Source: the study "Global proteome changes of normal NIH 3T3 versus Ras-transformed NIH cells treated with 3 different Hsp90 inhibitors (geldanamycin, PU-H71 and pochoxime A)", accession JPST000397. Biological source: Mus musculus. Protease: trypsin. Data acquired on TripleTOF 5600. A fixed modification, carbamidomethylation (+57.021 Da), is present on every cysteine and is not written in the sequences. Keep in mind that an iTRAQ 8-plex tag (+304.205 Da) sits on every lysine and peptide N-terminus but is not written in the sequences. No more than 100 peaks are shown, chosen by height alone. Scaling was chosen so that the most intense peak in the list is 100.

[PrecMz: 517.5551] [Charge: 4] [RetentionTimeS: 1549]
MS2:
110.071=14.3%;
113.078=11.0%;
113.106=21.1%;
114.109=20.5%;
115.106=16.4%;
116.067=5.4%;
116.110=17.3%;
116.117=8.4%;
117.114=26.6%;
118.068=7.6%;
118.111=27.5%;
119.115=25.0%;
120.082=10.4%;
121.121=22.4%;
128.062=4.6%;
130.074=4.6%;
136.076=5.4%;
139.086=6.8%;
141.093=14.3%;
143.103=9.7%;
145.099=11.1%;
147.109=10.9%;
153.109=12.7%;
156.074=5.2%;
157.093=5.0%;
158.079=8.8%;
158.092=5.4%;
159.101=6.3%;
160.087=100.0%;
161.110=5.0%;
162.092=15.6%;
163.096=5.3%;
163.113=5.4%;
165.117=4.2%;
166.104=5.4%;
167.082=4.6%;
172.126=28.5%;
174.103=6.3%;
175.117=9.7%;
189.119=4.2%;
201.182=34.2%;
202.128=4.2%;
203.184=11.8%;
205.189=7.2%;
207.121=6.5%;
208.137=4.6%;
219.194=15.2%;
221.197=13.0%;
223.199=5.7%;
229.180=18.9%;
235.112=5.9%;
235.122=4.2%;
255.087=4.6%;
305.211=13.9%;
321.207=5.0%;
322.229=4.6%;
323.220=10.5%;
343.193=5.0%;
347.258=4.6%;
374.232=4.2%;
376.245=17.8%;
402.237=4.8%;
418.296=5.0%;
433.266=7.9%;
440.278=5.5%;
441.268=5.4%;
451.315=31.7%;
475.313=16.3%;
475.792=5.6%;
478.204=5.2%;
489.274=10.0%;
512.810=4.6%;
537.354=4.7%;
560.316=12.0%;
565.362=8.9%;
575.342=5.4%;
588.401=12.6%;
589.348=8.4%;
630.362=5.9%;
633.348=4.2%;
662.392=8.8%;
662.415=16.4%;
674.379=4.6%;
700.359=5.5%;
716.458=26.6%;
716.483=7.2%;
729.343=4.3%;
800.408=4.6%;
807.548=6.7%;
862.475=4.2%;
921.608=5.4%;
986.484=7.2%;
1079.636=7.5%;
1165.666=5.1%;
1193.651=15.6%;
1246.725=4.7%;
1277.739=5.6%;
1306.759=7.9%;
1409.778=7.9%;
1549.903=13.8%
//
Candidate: AVLQPHENIVPNK
Confidence in the match: confident, 99%
Modifications: only the fixed ones | Chemical formula: C79[13C]14H155N25[15N]2O25 | Calculated mass: 2066.2098 Da | Precursor error: -8.9 ppm | Intensity explained: 36% | Backbone bonds with an ion: 11 of 12 | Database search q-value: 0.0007 | Protein match: Zinc finger E-box-binding homeobox 2 (Zeb2, Q9R0G7) | Species: Mus musculus
Peak assignments: imm(H) (110.071); reporter ion (113.106); reporter ion (114.109); reporter ion (115.106); reporter ion (116.110); reporter ion (116.117); reporter ion (117.114); reporter ion (118.111); reporter ion (119.115); reporter ion (121.121); cleaved tag (305.211); b1 (376.245); y1 (451.315); b2 (475.313); b6++ (475.792); int(PHEN) (478.204); y2 (565.362); b3 (588.401); y3 (662.415); b4 (716.458); b7 (1079.636); a8 (1165.666); b8 (1193.651); b9 (1306.759)